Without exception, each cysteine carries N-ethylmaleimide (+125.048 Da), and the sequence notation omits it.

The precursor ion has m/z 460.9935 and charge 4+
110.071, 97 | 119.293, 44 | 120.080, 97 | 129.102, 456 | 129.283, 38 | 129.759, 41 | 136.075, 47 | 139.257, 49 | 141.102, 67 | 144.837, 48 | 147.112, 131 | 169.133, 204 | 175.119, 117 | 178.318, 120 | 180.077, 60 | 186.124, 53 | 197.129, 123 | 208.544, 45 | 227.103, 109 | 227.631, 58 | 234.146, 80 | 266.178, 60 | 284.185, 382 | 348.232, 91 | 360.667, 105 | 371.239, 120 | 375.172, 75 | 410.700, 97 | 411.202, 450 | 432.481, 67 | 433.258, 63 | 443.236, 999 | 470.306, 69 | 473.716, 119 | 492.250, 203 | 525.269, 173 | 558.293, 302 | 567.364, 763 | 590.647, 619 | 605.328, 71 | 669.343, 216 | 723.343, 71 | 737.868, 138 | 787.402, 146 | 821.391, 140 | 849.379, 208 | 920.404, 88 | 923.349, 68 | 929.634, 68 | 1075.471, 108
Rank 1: APVVHGDDEPEKPVVPR, confident
Modifications: none; Intensity explained: 63%; Bond coverage: 11 of 16
Marked peaks: 110.071: immonium H; 141.102: a(2); 169.133: int(PV-CO); 175.119: y(1); 186.124: y(3)++; 197.129: int(PV); 227.103: int(EP); 284.185: y(5)++; 348.232: y(6)++; 371.239: y(3); 433.258: int(PVVH); 443.236: y(16)++++; 470.306: y(4); 492.250: y(13)+++; 525.269: y(14)+++; 558.293: y(15)+++; 567.364: y(5); 590.647: y(16)+++; 669.343: y(12)++; 737.868: y(13)++; 787.402: y(14)++; 920.404: b(9)

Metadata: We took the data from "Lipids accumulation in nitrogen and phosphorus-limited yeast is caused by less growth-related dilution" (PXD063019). Organisms in this study: Yarrowia lipolytica and Rhodotorula toruloides. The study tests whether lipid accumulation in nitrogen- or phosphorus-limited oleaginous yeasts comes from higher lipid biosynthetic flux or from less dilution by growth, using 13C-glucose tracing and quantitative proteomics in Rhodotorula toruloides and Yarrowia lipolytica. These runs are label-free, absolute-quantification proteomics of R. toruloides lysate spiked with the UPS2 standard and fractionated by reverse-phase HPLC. The sample: strain: IFO0880; material: cells; method: label-free data-dependent acquisition, Orbitrap Fusion Lumos. Digestion protease: trypsin. Fragmentation method: HCD.